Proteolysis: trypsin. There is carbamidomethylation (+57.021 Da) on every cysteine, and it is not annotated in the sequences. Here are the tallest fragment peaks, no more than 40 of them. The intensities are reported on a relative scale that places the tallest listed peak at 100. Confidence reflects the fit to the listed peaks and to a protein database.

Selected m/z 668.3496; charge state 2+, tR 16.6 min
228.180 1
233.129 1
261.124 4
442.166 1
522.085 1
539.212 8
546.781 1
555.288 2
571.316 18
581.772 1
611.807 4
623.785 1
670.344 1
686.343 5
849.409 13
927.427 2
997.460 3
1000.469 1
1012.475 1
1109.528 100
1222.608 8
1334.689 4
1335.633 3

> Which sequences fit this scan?
ILPYYDPAVER [99%]

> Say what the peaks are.
PY-28 internal (233.129), PY internal (261.124), PYYD internal (539.212), y5 (571.316), y10^2 (611.807), y6 (686.343), y7 (849.409), y8 (1012.475), y9 (1109.528), y10 (1222.608)

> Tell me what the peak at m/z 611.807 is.
The identity of the m/z 611.807 peak is y10^2: the last 10 residues (LPYYDPAVER), charge 2+.